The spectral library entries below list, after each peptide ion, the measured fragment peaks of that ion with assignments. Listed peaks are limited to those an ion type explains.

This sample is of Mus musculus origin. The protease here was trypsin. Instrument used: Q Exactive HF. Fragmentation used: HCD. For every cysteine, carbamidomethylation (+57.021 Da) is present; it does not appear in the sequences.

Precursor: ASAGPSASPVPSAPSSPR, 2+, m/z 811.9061
155.081 4 internal GP
159.076 4 b(2)
175.119 4 y(1)
185.092 4 internal PS
212.103 4 b(3)-H2O
272.171 4 y(2)
313.150 3 internal SAGP
343.161 5 internal PSAS
453.210 10 b(6)-H2O
471.215 9 b(6)
524.247 4 b(7)-H2O
539.277 3 internal PSASPV
543.285 24 y(5)
611.275 4 b(8)-H2O
614.334 3 y(6)
629.290 4 b(8)
781.389 3 y(8)-NH3
798.407 64 y(8)
994.528 100 y(10)
1081.555 54 y(11)
1152.595 14 y(12)
1239.636 4 y(13)
1336.694 4 y(14)
Match confidence: 0.99

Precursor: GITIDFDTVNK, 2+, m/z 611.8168
120.081 26 imm(F)
129.102 34 y(1)-H2O
130.086 15 y(1)-NH3
143.117 100 a(2)
147.112 19 y(1)
171.112 43 b(2)
173.129 8 internal TV-CO
187.143 78 internal IT-CO
201.122 11 internal TV
215.139 18 internal IT
229.118 9 internal ID
235.107 8 internal DF-CO
244.128 9 y(2)-NH3
254.149 27 b(3)-H2O
261.155 35 y(2)
263.101 14 internal DF
272.159 22 b(3)
330.165 10 internal TID
360.221 12 y(3)
461.269 17 y(4)
479.176 13 internal DFDT
576.298 8 y(5)
723.366 17 y(6)
838.389 41 y(7)
951.475 10 y(8)
1052.515 9 y(9)
Match confidence: 0.99

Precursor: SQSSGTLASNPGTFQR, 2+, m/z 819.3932
175.118 65 y(1)
216.096 63 b(2)
705.362 63 y(6)
906.436 66 y(8)
977.477 100 y(9)
1090.560 20 y(10)
1248.631 48 y(12)
1335.664 21 y(13)
1422.674 29 y(14)
Match confidence: 0.99

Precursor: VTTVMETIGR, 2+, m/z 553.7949
143.117 20 internal IG-CO
158.092 14 y(1)-NH3
171.112 13 internal IG
173.128 77 a(2)
175.119 60 y(1)
183.112 32 b(2)-H2O
201.122 34 b(2)
215.114 10 y(2)-NH3
284.160 45 b(3)-H2O
446.271 32 y(4)
575.313 35 y(5)
706.354 100 y(6)
805.423 32 y(7)
906.465 61 y(8)
1007.520 20 y(9)
Match confidence: 0.99